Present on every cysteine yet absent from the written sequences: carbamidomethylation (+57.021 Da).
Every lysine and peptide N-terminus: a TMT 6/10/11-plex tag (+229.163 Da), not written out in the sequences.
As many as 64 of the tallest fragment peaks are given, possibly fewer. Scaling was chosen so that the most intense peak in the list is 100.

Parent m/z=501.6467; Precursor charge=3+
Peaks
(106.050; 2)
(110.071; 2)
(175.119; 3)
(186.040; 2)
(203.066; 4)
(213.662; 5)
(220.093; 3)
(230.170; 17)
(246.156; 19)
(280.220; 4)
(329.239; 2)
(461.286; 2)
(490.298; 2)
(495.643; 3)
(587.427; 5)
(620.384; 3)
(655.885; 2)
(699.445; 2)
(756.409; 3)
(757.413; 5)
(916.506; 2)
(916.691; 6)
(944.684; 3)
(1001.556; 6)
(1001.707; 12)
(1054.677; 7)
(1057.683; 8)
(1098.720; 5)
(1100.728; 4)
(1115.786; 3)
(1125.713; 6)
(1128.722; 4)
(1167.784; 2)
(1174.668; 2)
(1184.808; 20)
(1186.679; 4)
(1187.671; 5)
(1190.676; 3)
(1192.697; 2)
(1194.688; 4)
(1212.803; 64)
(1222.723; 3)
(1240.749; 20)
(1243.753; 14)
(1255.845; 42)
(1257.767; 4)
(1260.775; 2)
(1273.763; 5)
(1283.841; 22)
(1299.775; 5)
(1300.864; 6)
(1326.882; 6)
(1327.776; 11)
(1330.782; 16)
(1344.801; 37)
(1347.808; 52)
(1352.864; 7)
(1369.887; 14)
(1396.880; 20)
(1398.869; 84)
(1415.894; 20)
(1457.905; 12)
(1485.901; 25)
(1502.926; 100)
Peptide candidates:
  KKGPNANS [very strong, 99%]
Modified residues: only the fixed ones; Theoretical neutral mass: 1501.9185 Da; Error: -0.2 ppm
Peak assignments:
precursor	1502.926
b5	1212.803
a6	1255.845
b6	1283.841
a5	1184.808
whole tag	230.170
b3	1001.707
a2	916.691
b1	587.427
y2-NH3	203.066
b2	944.684
precursor-H2O+++	495.643
y2	220.093
y7	916.506
y1	106.050
b7++	699.445

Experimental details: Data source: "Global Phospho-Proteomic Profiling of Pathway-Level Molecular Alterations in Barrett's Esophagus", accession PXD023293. This one is from Homo sapiens. The sample: material: esophageal biopsy; multiplexed: Barrett's esophagus, paired adjacent normal and non-Barrett's control biopsies. Proteins were subjected to digestion with trypsin. The experiment used Q Exactive HF-X as its mass spectrometer. Fragment m/z values are singly charged equivalents where a charge could be assigned, and as recorded otherwise.